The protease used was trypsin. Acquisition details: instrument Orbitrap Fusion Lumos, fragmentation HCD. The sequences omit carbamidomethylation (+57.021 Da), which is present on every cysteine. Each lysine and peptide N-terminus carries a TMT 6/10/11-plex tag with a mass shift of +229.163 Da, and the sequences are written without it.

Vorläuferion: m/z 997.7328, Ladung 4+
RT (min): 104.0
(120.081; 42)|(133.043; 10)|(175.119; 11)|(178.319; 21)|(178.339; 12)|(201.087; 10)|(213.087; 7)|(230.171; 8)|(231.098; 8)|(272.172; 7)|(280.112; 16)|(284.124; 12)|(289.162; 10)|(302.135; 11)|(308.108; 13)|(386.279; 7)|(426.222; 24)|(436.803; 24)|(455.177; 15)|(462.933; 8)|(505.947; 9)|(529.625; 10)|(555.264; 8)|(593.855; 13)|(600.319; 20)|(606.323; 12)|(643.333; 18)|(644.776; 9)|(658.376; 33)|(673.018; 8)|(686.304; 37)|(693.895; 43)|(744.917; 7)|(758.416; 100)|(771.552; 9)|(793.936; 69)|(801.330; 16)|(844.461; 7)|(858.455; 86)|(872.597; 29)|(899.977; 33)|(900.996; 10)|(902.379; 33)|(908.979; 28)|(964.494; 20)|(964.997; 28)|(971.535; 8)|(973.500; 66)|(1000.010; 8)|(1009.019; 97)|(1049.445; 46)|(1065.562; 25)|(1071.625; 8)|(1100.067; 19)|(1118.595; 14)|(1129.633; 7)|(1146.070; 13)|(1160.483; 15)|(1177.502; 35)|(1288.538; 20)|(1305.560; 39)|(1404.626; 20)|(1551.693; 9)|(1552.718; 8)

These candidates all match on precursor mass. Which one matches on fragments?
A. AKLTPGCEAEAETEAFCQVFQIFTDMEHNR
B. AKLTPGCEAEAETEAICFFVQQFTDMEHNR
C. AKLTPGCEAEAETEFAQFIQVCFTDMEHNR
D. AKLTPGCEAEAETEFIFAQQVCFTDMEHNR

The answer is B. The b and y ion matches total 21 for A, 26 for B, 20 for C and 20 for D.

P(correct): 99%
Identified fragments:
175.119,y1
289.162,y2
426.222,y3
555.264,y4
686.304,y5
801.330,y6
902.379,y7
1049.445,y8
1177.502,y9
1305.560,y10
1404.626,y11
1551.693,y12
771.552,b3
386.279,b3++
872.597,b4
436.803,b4++
593.855,b7++
658.376,b8++
693.895,b9++
758.416,b10++
793.936,b11++
858.455,b12++
908.979,b13++
973.500,b14++
1009.019,b15++
1065.562,b16++
1160.483,y9-NH3
1288.538,y10-NH3
644.776,y10-NH3++
899.977,b13-H2O++
964.494,b14-H2O++
1000.010,b15-H2O++
201.087,EA internal
213.087,ET-H2O internal
231.098,ET internal
280.112,CF-CO internal
284.124,AET-H2O internal
302.135,AET internal
308.108,CF internal
455.177,CFF internal
120.081,immonium F
133.043,immonium C(cam)
230.171,tag ion
964.997,b14-H2O++ isotope